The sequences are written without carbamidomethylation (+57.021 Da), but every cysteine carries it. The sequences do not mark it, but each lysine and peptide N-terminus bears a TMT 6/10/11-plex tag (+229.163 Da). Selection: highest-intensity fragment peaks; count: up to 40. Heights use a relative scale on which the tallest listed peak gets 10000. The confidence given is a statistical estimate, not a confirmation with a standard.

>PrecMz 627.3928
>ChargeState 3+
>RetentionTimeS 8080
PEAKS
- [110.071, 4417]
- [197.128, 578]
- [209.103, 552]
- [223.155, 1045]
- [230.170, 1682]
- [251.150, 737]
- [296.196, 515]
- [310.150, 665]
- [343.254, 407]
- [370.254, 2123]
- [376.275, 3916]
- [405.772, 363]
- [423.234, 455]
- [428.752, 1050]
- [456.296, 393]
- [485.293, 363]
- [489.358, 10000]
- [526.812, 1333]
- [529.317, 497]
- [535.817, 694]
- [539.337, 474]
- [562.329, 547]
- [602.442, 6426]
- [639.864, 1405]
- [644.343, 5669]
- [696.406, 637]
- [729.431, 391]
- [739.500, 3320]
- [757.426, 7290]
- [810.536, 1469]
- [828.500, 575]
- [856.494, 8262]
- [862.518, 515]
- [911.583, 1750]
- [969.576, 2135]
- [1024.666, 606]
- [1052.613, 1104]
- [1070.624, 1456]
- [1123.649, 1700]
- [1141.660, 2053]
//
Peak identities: 376.275: y1 +K; 489.358: y2 +L; 602.442: y3 +I; 739.500: y4 +H; 370.254: y4(2+); 810.536: y5 +A; 405.772: y5(2+); 911.583: y6 +T; 456.296: y6(2+); 1024.666: y7 +I; 343.254: b1 +I; 529.317: b3 +GE; 644.343: b4 +D; 757.426: b5 +I; 856.494: b6 +V; 969.576: b7 +I; 1070.624: b8 +T; 1141.660: b9 +A; 639.864: b10(2+) +H; 696.406: b11(2+) +I; 1052.613: b8-H2O; 1123.649: b9-H2O; 729.431: a5; 828.500: a6; 209.103: internal-AH; 223.155: internal-HI-CO; 251.150: internal-HI; 310.150: internal-TAH; 423.234: internal-ITAH; 110.071: H immonium; 230.170: cleaved tag
Proposed peptides:
1. IGEDIVITAHILK - 99%
PTMs: only the fixed ones | Matched intensity: 92% | Bond coverage: 11 of 12 | Protein: Thioesterase domain-containing protein (ACOT13, A0ABI7ZDU6) | Location: 96-108 | Taxon: Felis catus | Observed mass: 1879.157 Da | Stretches of unproven order: G2-E3

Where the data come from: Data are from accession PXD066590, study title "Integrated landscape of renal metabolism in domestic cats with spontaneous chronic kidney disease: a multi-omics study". Sampled organism(s): Felis catus. Experimental condition: material: kidney cortex. The protein sample was treated with trypsin for digestion. For these measurements the instrument was Orbitrap Fusion Lumos.